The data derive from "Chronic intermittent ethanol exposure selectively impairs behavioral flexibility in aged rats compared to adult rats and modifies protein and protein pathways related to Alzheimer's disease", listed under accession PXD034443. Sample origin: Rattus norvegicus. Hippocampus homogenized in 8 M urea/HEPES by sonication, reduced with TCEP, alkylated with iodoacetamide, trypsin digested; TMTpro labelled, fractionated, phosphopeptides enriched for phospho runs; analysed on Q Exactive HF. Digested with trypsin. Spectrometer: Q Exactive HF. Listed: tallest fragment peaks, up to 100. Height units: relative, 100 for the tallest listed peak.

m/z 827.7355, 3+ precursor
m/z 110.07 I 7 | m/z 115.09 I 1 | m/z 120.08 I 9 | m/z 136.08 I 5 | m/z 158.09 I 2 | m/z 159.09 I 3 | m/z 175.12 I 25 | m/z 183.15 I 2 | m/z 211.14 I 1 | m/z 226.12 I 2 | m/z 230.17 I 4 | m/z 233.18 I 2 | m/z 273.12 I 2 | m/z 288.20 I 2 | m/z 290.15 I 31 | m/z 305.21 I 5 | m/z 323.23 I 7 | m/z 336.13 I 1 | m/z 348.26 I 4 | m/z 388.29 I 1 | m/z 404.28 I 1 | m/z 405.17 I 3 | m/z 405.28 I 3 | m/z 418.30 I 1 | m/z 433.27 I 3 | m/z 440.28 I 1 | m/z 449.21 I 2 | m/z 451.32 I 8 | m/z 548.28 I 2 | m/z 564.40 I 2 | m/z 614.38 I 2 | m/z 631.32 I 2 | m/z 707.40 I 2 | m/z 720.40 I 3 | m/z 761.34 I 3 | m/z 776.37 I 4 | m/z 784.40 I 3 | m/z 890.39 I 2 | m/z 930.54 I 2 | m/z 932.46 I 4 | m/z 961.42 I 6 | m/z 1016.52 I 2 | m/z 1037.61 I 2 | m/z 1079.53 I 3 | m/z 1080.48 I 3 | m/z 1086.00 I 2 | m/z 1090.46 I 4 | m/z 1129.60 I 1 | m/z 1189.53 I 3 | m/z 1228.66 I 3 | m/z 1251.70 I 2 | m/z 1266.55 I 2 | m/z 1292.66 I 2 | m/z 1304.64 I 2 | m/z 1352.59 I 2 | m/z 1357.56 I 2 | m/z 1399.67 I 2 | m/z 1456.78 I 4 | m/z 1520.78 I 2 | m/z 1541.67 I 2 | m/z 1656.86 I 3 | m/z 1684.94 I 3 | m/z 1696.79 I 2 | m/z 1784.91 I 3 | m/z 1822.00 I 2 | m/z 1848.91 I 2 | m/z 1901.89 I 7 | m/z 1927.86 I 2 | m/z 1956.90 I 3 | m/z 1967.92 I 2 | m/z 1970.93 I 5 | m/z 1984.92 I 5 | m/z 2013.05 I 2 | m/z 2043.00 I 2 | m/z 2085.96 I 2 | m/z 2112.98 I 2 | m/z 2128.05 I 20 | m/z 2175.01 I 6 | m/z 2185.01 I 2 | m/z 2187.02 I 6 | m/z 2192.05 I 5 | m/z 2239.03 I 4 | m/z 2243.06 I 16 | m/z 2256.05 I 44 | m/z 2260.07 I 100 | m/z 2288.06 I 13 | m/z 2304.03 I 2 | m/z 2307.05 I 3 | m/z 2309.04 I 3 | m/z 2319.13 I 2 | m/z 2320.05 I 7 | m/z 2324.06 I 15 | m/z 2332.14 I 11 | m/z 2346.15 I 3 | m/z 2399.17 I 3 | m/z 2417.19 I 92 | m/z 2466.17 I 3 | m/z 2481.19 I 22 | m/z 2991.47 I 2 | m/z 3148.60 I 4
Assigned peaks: nothing assigned
Suggested sequence: no confident match
Neutral mass: 2480.185 Da